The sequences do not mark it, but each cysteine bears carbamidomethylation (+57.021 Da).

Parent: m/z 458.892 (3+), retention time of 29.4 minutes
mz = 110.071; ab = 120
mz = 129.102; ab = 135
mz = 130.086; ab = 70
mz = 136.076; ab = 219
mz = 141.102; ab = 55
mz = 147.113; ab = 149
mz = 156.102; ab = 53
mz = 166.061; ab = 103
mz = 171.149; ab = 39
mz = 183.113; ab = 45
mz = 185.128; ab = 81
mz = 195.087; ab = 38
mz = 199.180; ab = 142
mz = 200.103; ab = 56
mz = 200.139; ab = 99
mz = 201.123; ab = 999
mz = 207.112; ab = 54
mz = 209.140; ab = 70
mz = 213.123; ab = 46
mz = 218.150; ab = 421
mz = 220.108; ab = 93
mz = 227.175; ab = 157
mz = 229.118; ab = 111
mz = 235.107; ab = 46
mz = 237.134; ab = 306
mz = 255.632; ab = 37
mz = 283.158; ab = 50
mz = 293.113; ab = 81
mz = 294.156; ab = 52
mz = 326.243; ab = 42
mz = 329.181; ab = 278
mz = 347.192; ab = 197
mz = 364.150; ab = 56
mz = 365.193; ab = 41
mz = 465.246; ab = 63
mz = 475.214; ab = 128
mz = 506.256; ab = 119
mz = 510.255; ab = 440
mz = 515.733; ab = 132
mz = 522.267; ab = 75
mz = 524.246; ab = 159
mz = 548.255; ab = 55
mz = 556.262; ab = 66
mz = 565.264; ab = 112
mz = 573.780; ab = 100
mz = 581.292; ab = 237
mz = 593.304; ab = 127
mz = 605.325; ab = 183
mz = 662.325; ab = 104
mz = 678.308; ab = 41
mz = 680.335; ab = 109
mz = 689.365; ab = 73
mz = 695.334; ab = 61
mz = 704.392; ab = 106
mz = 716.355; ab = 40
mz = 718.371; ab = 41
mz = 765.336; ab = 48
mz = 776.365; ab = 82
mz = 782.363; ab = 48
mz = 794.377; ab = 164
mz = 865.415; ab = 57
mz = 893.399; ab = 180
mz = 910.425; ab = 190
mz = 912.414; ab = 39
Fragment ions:
y1+	147.11
y2+	218.15
y3+	347.19
y4+	510.26
y4++	255.63
y5+	581.29
y6+	695.33
y7+	782.36
y9+	910.43
y10++	524.25
y11++	573.78
b2+	229.12
b4+	465.25
b5+	522.27
b6+	593.30
b7+	680.34
b8+	794.38
b9+	865.42
y1-H2O+	129.10
y1-NH3+	130.09
y2-H2O+	200.14
y3-H2O+	329.18
y6-NH3+	678.31
y7-NH3+	765.34
y9-NH3+	893.40
y10-NH3++	515.73
y11-NH3++	565.26
b7-H2O+	662.33
b8-H2O+	776.37
a2+	201.12
internal-HG	195.09
internal-AY-CO	207.11
internal-VH-CO	209.14
internal-AY	235.11
internal-VH	237.13
internal-YE	293.11
internal-VHG	294.16
internal-AYE	364.15
internal-VHGA	365.19
imm H	110.07
imm Y	136.08
Proposed peptide: N[Deamidated]IVHGASNAYEAK (confidence 0.99)
Mods: deamidation on N1
Molecular formula: C59H91N17O21
Cleavages seen: 11 of 12
Protein's organism: Homo sapiens

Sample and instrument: Taxon: Homo sapiens. Cleaved with trypsin. MS2 fragmentation method: HCD.